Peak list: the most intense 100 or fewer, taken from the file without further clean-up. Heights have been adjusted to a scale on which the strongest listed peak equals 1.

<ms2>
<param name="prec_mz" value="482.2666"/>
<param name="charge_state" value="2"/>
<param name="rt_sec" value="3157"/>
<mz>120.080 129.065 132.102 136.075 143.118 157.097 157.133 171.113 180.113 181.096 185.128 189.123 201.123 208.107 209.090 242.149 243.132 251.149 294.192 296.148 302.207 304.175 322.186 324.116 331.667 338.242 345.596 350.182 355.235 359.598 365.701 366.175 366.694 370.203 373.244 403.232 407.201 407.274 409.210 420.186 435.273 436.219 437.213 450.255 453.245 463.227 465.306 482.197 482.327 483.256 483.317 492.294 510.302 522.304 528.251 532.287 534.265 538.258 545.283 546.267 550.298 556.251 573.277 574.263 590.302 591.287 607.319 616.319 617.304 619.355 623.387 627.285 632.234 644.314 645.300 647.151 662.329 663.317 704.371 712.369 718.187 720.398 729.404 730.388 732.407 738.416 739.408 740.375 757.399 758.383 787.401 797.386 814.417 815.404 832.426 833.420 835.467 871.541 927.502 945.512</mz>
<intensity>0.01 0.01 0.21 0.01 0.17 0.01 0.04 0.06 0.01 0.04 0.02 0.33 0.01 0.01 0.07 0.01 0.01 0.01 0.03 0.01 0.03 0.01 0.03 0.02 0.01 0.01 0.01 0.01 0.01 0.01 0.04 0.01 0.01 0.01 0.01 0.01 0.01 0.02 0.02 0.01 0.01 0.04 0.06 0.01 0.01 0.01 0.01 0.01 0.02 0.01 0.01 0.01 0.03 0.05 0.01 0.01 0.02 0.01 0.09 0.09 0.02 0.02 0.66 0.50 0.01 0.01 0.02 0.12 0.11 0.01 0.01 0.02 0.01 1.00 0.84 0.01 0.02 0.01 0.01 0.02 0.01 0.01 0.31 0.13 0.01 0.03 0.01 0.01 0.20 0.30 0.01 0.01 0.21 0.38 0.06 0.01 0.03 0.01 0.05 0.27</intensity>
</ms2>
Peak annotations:
m/z 132.102: y(1) +L
m/z 189.123: y(2) +G
m/z 302.207: y(3) +I
m/z 373.244: y(4) +A
m/z 510.302: y(5) +H
m/z 623.387: y(6) +L
m/z 738.416: y(7) +D
m/z 835.467: y(8) +P
m/z 591.287: b(5)
m/z 296.148: b(5) 2+
m/z 662.329: b(6) +A
m/z 331.667: b(6) 2+
m/z 832.426: b(8) +IG
m/z 171.113: y(2)-H2O
m/z 355.235: y(4)-H2O
m/z 720.398: y(7)-H2O
m/z 208.107: b(2)-H2O
m/z 209.090: b(2)-NH3
m/z 324.116: b(3)-NH3
m/z 436.219: b(4)-H2O
m/z 573.277: b(5)-H2O
m/z 574.263: b(5)-NH3
m/z 644.314: b(6)-H2O
m/z 645.300: b(6)-NH3
m/z 757.399: b(7)-H2O
m/z 758.383: b(7)-NH3
m/z 814.417: b(8)-H2O
m/z 815.404: b(8)-NH3
m/z 157.133: int AI-CO
m/z 185.128: int AI
m/z 242.149: int AIG
m/z 251.149: int LH
m/z 322.186: int LHA
m/z 366.175: int DLH
m/z 435.273: int LHAI
m/z 437.213: int DLHA
m/z 463.227: int PDLH
m/z 534.265: int PDLHA
Peptide: QPDLHAIGL
Match confidence: 99%
Mods: none | Molecular formula: C43H70N12O13 | Calculated monoisotopic mass: 962.5185 Da | Organism: Homo sapiens | Precursor neutral mass: 962.519 Da | Stretches of unproven order: none

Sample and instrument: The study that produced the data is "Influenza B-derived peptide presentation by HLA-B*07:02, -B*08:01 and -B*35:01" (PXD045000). The specimen is from Homo sapiens. Experimental condition: strain: C1R.B*07:02; material: B-lymphoblastoid cells; genotype: transfected with HLA-B*07:02; treatment: uninfected; extract: HLA class I peptides immunopurified with W6/32 antibody; fraction: pool 1. No protease step here; the peptides were measured undigested. Measurements were performed with Q Exactive as the instrument.